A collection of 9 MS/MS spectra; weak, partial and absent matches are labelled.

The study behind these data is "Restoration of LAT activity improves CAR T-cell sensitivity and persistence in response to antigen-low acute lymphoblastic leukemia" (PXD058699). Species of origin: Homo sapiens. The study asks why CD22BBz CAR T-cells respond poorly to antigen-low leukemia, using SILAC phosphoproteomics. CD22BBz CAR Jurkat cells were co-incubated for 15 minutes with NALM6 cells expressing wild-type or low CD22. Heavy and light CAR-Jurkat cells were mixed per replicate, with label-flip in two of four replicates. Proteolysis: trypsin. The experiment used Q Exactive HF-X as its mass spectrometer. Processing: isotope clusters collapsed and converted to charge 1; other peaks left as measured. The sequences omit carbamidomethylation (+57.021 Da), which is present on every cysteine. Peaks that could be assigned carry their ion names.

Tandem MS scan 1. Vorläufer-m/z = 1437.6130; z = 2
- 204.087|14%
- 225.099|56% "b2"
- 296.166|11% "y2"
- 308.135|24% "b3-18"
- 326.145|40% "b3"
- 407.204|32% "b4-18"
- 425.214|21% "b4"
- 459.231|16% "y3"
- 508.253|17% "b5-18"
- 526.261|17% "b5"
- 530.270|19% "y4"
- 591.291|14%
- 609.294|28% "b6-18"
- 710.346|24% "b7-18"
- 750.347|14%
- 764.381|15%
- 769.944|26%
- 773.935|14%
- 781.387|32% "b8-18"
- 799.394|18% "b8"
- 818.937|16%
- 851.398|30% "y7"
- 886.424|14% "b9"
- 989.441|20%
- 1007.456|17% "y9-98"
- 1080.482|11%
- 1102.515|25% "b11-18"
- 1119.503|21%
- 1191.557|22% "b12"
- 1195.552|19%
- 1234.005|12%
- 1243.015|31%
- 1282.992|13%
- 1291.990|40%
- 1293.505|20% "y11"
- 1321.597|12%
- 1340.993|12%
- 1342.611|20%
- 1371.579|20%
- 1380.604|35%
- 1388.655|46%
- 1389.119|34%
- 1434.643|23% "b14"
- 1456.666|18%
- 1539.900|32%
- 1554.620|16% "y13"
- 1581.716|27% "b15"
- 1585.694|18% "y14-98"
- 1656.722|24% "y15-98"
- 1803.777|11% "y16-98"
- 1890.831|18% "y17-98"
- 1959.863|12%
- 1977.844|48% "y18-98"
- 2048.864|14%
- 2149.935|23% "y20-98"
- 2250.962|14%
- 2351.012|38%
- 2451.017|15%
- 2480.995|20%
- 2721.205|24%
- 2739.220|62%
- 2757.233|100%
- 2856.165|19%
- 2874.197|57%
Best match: SHTVTTTASSFAENFSTSS[+79.9663]SSFAYDR[+6.0201] (65%); SHTVTTTASSFAENFSTS[+79.9663]SSSFAYDR[+6.0201] (25%)

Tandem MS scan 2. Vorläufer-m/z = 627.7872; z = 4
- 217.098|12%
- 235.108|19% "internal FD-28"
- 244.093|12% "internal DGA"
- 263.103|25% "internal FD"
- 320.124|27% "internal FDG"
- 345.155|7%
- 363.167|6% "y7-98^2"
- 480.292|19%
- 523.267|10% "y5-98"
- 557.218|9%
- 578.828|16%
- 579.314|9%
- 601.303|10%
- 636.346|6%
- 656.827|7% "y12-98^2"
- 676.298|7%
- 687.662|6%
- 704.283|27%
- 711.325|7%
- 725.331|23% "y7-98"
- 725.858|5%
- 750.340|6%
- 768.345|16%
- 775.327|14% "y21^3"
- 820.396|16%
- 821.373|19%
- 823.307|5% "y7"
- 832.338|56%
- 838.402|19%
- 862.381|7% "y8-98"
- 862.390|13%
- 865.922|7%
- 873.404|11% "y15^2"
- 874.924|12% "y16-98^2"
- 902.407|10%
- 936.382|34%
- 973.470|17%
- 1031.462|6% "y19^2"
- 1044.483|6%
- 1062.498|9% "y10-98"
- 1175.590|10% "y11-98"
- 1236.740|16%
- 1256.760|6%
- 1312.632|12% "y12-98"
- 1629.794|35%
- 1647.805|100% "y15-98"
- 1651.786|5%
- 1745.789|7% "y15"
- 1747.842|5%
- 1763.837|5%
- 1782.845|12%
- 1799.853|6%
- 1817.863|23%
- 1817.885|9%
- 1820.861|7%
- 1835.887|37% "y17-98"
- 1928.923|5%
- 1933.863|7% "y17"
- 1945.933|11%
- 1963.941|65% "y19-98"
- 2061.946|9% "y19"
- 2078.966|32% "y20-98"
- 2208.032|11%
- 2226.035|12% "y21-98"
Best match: AIFDGASTPTHHLSLHSDDSS[+79.9663]TK[+4.0251] (35%); AIFDGASTPTHHLSLHSDDS[+79.9663]STK[+4.0251] (35%); AIFDGASTPTHHLSLHSDDSST[+79.9663]K[+4.0251] (20%); AIFDGASTPTHHLSLHS[+79.9663]DDSSTK[+4.0251] (10%)

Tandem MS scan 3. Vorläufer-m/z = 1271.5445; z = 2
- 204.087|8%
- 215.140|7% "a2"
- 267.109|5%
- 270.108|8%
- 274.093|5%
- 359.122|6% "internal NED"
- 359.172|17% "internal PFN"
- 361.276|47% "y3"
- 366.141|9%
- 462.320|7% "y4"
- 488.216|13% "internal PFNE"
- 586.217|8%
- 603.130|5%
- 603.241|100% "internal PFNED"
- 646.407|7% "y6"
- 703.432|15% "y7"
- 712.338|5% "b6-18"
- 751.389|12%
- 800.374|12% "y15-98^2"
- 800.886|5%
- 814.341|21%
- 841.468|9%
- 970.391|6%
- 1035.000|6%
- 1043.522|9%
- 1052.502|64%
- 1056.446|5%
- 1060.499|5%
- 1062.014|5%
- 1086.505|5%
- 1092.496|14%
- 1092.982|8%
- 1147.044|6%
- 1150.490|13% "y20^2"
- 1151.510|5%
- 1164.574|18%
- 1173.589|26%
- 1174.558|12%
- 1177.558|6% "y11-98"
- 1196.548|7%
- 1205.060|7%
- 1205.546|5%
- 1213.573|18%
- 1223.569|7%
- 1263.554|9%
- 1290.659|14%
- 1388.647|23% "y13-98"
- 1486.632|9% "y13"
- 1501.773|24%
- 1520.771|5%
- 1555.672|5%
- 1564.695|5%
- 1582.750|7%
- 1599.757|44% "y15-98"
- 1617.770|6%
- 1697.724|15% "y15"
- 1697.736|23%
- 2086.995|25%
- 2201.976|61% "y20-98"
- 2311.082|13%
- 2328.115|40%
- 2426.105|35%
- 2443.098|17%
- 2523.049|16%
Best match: EIPFNEDPNPNTHS[+79.9663]S[+79.9663]GPSTPLK[+4.0251] (35%); EIPFNEDPNPNT[+79.9663]HSS[+79.9663]GPSTPLK[+4.0251] (30%); EIPFNEDPNPNT[+79.9663]HS[+79.9663]SGPSTPLK[+4.0251] (20%)

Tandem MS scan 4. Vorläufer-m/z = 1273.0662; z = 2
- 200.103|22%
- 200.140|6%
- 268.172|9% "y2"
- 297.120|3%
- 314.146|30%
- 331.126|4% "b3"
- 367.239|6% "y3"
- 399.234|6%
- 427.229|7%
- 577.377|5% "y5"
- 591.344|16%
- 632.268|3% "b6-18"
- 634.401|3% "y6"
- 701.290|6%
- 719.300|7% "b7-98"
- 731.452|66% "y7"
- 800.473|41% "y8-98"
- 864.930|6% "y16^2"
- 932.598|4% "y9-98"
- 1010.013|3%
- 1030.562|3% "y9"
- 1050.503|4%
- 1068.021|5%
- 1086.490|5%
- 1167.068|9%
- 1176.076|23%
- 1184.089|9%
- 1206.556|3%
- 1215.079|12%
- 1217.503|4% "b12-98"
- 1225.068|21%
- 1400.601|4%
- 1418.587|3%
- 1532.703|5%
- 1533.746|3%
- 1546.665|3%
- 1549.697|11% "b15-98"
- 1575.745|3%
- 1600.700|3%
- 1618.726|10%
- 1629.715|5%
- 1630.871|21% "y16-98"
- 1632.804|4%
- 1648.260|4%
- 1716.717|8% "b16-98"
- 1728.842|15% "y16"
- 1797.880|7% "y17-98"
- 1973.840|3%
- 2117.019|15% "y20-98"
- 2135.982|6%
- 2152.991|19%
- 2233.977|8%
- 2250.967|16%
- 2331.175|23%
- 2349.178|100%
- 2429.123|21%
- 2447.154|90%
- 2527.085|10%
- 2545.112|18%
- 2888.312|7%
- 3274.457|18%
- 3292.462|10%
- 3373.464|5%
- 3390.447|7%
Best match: SQDATFS[+79.9663]PGSEQAEK[+4.0251]S[+79.9663]PGPIVSR[+6.0201] (85%); S[+79.9663]QDATFSPGSEQAEK[+4.0251]S[+79.9663]PGPIVSR[+6.0201] (10%)

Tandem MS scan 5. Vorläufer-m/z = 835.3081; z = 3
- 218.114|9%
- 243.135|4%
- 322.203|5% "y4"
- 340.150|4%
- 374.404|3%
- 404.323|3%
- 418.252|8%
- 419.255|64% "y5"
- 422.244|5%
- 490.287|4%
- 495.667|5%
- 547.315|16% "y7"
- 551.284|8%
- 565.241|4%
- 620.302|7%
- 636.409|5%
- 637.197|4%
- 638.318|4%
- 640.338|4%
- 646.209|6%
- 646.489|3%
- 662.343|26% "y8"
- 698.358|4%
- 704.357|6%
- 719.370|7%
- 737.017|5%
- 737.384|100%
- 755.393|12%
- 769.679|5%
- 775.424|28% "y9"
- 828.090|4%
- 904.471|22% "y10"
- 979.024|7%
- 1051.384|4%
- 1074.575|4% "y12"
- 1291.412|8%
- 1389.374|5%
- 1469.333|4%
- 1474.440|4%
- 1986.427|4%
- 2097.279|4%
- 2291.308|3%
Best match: CS[+79.9663]SSSGGGSS[+79.9663]GDEDGLELDGAPGGGK[+4.0251] (10%); CS[+79.9663]SSSGGGS[+79.9663]SGDEDGLELDGAPGGGK[+4.0251] (10%); CS[+79.9663]SSS[+79.9663]GGGSSGDEDGLELDGAPGGGK[+4.0251] (5%); CSSS[+79.9663]SGGGSS[+79.9663]GDEDGLELDGAPGGGK[+4.0251] (5%)

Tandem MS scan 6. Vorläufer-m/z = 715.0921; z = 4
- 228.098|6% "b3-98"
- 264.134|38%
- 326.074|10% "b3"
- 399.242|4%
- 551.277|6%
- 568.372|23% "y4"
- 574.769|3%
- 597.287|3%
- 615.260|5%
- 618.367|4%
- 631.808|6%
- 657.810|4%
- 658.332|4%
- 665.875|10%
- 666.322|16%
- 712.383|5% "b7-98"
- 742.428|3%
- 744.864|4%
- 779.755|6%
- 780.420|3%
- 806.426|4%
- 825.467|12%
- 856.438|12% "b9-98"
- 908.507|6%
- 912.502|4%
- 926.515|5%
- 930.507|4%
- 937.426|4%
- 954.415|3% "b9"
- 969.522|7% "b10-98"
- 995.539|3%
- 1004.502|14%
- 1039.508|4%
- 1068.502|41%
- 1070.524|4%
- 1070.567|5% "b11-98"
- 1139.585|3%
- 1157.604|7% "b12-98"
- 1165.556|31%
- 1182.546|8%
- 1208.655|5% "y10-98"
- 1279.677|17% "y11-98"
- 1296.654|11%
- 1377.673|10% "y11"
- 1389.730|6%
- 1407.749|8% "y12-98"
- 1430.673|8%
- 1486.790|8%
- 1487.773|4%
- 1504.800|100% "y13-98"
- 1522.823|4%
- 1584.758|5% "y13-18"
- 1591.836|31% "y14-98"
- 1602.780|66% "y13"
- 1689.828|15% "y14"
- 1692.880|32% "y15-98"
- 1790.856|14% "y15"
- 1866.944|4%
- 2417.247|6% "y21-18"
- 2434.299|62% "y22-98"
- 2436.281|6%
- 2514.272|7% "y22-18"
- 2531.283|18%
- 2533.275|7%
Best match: S[+79.9663]GTPPR[+6.0201]QGSITSPQANEQSVT[+79.9663]PQR[+6.0201]R[+6.0201] (45%); SGT[+79.9663]PPR[+6.0201]QGSITSPQANEQSVT[+79.9663]PQR[+6.0201]R[+6.0201] (20%); S[+79.9663]GTPPR[+6.0201]QGSITSPQANEQS[+79.9663]VTPQR[+6.0201]R[+6.0201] (15%); SGT[+79.9663]PPR[+6.0201]QGSITSPQANEQS[+79.9663]VTPQR[+6.0201]R[+6.0201] (10%)

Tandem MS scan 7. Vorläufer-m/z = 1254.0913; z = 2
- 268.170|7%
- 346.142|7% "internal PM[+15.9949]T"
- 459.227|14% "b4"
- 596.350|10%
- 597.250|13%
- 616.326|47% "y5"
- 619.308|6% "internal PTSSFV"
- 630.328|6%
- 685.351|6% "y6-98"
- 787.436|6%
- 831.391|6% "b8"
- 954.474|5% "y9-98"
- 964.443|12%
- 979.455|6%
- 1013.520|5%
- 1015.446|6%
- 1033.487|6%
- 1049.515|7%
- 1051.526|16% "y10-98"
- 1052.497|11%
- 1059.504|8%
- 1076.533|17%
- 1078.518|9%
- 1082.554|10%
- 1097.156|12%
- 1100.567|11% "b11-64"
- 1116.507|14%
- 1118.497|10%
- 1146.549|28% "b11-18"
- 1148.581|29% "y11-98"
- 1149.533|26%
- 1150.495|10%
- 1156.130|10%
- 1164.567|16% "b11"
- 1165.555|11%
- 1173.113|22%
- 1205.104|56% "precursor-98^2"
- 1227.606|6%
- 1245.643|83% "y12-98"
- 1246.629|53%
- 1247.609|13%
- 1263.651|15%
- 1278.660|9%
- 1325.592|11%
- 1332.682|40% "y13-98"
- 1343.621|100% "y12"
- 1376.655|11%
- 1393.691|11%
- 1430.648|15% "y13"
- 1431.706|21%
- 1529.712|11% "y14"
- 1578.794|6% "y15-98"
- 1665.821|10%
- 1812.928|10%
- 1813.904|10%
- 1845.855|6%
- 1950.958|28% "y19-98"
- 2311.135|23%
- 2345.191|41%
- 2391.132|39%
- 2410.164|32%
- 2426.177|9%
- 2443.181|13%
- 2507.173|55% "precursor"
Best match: IPM[+15.9949]TPTSSFVSPPPPTAS[+79.9663]PHSNR[+6.0201] (98%)

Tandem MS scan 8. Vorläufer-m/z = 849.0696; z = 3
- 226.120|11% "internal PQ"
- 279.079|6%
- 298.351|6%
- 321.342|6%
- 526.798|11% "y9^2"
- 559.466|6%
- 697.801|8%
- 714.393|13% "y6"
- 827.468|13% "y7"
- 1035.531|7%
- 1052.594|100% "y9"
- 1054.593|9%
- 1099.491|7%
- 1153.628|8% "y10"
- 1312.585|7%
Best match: EQTLHT[+79.9663]PVM[+15.9949]MQTPQLTSTIMR[+6.0201] (40%); EQT[+79.9663]LHTPVM[+15.9949]MQTPQLTSTIMR[+6.0201] (10%)

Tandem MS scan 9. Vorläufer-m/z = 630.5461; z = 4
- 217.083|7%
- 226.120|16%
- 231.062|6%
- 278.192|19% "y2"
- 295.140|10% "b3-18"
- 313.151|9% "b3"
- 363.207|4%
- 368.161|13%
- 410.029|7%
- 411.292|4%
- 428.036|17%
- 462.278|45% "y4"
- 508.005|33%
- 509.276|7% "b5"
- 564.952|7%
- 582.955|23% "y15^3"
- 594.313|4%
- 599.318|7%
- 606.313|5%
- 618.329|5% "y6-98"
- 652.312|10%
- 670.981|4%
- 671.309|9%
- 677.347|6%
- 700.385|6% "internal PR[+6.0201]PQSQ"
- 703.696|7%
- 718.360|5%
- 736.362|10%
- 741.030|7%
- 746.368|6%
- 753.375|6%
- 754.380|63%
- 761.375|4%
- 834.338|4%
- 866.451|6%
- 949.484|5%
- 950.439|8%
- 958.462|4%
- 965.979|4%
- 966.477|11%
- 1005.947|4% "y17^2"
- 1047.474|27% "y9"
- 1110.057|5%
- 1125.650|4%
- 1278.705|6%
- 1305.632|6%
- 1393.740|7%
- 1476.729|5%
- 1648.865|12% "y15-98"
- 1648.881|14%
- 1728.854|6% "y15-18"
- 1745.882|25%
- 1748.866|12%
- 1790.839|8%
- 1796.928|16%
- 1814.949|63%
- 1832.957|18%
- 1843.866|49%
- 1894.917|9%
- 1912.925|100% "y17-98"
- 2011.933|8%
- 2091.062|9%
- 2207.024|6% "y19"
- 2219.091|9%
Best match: SPQPVPS[+79.9663]PR[+6.0201]PQSQPPHSS[+79.9663]PSPR[+6.0201] (60%); SPQPVPSPR[+6.0201]PQS[+79.9663]QPPHSS[+79.9663]PSPR[+6.0201] (10%); SPQPVPS[+79.9663]PR[+6.0201]PQSQPPHS[+79.9663]SPSPR[+6.0201] (10%)